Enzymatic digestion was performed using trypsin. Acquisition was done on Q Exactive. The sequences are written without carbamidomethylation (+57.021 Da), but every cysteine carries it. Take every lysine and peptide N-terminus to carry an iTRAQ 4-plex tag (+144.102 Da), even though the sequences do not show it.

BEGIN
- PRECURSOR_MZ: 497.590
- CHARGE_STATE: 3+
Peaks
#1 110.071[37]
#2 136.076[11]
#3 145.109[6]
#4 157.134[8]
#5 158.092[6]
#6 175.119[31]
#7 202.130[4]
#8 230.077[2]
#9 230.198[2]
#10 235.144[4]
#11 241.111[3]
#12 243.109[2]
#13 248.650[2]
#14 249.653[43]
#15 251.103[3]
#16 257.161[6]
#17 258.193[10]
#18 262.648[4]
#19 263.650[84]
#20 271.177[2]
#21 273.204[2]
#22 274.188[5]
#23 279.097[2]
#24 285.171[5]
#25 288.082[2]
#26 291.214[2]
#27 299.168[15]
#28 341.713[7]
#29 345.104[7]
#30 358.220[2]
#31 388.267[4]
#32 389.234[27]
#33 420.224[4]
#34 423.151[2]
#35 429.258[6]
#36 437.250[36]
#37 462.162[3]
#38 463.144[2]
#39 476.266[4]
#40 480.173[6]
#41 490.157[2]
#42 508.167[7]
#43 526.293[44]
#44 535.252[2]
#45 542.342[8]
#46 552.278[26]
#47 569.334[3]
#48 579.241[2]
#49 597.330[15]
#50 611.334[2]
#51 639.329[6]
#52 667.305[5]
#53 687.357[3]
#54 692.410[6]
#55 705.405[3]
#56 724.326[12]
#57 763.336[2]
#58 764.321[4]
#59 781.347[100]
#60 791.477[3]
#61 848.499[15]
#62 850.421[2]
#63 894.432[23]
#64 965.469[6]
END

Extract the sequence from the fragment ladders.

Taking the precursor at m/z 497.590 with its charge of 3+, we get a neutral mass of 1489.748 Da.

Starting from water plus a proton (19.018), the y series reads from the C-terminus:
y1 175.119: +156.101 = R
y2 274.188: +99.069 = V
y3 437.250: +163.062 = Y
y4 552.278: +115.028 = D
y5 667.305: +115.027 = D
y6 724.326: +57.021 = G
y7 781.347: +57.021 = G
y8 894.432: +113.085 = L/I
y9 965.469: +71.037 = A
Going from the last y ion to the whole peptide (MH+): 525.29 = an unread stretch

b ladder (N-terminus first), start = proton (1.007):
b1 258.193: +257.186 = L/I with the terminal +144.10
b2 389.234: +131.041 = M
b3 526.293: +137.059 = H
b4 597.330: +71.037 = A

Answer: the peptide is LMHAIGGDDYVR, with calculated mass 1489.747 Da. The mass differences alone cannot distinguish L from I.

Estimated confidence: confident, 99%
Labelled peaks: y(7) (781.347) | b(3) 2+ (263.650) | b(3) (526.293) | immonium H (110.071) | y(3) (437.250) | y(1) (175.119) | b(2) (389.234) | y(4) (552.278) | y(8) (894.432) | b(4) (597.330) | b(4) 2+ (299.168) | y(6) (724.326) | immonium Y (136.076) | b(1) (258.193) | GGDD internal (345.104) | b(5)-H2O (692.410) | y(9) (965.469) | y(2)-NH3 (257.161) | y(1)-NH3 (158.092) | tag ion (145.109) | y(5) (667.305) | y(2) (274.188) | y(3)-NH3 (420.224) | y(7)-NH3 (764.321) | a(4) (569.334) | DY-CO internal (251.103) | a(1) (230.198) | GGD internal (230.077) | GDD internal (288.082) | DY internal (279.097) | y(4)-NH3 (535.252) | y(7)-H2O (763.336)